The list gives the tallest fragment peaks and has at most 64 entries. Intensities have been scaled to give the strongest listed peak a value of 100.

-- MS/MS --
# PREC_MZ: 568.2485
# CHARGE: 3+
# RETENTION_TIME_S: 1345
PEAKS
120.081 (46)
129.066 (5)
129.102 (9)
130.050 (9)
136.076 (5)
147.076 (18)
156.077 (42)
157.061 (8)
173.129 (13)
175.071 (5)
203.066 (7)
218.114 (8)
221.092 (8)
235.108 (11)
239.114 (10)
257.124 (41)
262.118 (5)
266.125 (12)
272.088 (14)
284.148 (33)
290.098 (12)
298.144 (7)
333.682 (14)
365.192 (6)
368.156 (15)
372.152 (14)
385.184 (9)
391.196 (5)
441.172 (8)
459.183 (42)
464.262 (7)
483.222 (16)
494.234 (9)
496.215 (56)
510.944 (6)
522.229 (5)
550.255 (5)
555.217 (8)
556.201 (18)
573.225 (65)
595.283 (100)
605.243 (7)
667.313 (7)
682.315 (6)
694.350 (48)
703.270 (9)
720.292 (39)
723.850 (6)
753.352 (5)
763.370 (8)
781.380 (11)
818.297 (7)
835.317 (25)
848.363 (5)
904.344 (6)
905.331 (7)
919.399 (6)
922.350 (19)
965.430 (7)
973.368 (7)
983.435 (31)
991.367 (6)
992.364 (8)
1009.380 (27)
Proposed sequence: TEHQVVSSDFNSDTH (near certain, 99%)
PTMs: none | Calculated monoisotopic mass: 1701.7231 Da | Error: +0.4 ppm | Bond coverage: 12 of 14 | Protein: Glyceraldehyde-3-phosphate dehydrogenase (GAPDH, P04406) | Position in protein: 277-291 | Protein's organism: Homo sapiens | Observed mass: 1701.724 Da | Specificity: one end was not made by the enzyme | Order taken from the database: T1-H3
What each peak is: 156.077: y1 | 257.124: y2 | 129.066: y2(2+) | 372.152: y3 | 459.183: y4 | 573.225: y5 | 720.292: y6 | 835.317: y7 | 922.350: y8 | 1009.380: y9 | 368.156: b3 | 496.215: b4 | 595.283: b5 | 298.144: b5(2+) | 694.350: b6 | 781.380: b7 | 391.196: b7(2+) | 983.435: b9 | 239.114: y2-18 | 441.172: y4-18 | 221.092: y4-18(2+) | 555.217: y5-18 | 556.201: y5-17 | 703.270: y6-17 | 818.297: y7-17 | 904.344: y8-18 | 905.331: y8-17 | 991.367: y9-18 | 992.364: y9-17 | 763.370: b7-18 | 965.430: b9-18 | 483.222: b9-18(2+) | 147.076: int. SS-28 | 157.061: int. SS-18 | 175.071: int. SS | 203.066: int. SD | 262.118: int. FN | 266.125: int. HQ | 272.088: int. SSD-18 | 290.098: int. SSD | 365.192: int. HQV | 464.262: int. HQVV | 494.234: int. EHQV | 120.081: imm. F

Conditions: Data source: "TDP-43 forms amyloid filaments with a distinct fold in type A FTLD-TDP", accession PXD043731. Material from Homo sapiens was analysed. Protease for the digest: chymotrypsin. Fragmentation by HCD; spectra measured on Orbitrap Eclipse.